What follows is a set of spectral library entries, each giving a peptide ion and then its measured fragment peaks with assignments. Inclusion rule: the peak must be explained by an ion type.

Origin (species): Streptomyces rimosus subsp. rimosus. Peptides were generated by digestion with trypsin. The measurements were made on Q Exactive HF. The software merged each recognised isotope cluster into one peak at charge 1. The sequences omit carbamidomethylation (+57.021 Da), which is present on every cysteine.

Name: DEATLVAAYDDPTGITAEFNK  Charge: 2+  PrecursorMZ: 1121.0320
[
245.08|191 = b2
261.16|153 = y2
316.11|266 = b3
399.15|467 = b4-18
408.23|179 = y3
417.16|249 = b4
512.24|517 = b5-18
530.25|231 = b5
537.27|168 = y4
608.30|189 = y5
629.32|134 = b6
709.35|337 = y6
1077.56|1000 = y10
1192.58|395 = y11
1307.61|229 = y12
1470.68|489 = y13
1541.71|287 = y14
1612.76|677 = y15
]
Est. probability: 0.99

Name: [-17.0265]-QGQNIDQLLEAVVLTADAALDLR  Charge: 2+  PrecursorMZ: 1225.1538
[
175.12|195 = y1
288.20|554 = y2
297.12|79 = b3
403.23|64 = y3
411.16|296 = b4
496.25|226 = a5
516.32|62 = y4
524.25|1000 = b5
587.35|61 = y5
639.28|169 = b6
658.39|280 = y6
767.33|223 = b7
773.42|162 = y7
844.45|237 = y8
862.41|69 = b8-18
863.40|86 = b8-17
880.42|999 = b8
945.50|485 = y9
993.51|160 = b9
1058.59|523 = y10
1122.55|116 = b10
1157.66|567 = y11
1256.73|309 = y12
1327.77|183 = y13
1456.81|461 = y14
1569.88|404 = y15
1682.96|74 = y16
1926.05|54 = y18
1927.04|102 = y18 isotope
]
Est. probability: 0.99